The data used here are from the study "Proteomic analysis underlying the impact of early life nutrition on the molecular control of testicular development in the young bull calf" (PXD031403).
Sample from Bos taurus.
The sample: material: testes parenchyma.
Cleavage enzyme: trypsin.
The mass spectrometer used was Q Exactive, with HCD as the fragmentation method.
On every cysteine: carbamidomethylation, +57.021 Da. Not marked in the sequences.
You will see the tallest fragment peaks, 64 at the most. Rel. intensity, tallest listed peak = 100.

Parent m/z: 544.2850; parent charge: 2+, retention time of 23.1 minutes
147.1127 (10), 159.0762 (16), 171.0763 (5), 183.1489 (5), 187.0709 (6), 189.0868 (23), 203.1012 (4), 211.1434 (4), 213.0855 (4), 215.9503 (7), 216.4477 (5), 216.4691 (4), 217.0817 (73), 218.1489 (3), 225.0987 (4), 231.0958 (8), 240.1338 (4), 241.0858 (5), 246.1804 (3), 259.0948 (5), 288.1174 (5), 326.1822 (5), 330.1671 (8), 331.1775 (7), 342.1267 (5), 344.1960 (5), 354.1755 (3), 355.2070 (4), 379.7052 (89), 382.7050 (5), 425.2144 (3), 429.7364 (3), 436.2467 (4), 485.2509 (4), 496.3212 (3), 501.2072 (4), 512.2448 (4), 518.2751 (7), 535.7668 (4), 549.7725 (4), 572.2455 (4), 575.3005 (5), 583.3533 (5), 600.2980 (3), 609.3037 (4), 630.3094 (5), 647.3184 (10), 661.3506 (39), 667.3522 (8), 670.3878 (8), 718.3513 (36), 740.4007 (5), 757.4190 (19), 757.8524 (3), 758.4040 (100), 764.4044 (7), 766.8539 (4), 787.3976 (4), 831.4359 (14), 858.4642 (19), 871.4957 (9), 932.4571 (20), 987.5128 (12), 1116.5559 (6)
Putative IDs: {"SELPPSTQTK": "strong, 90%"}
Mods: none
Precursor mass error: -0.2 ppm
Bonds covered: 4 of 9
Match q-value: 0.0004
Protein: Craniofacial development protein 2 (CFDP2, O02751)
Species: Bos taurus
Observed mass: 1086.555 Da
Order taken from the database: S1-E2, P5-T9
Annotated peaks:
* 147.1127 = y1
* 183.1489 = int. LP-CO
* 189.0868 = a2
* 211.1434 = int. LP
* 217.0817 = b2
* 330.1671 = b3
* 331.1775 = y6++
* 379.7052 = y7++
* 436.2467 = y8++
* 535.7668 = prec-NH3++
* 661.3506 = y6
* 758.4040 = y7
* 871.4957 = y8
Another precursor seems to contribute: TGEETEETSSSHLVK [z=3] - b2 159.0762, y2 246.1804, b3 288.1174, y4 496.3212, y5 583.3533, y6 670.3878, y7 757.4190, y8 858.4642, y9 987.5128, y10 1116.5559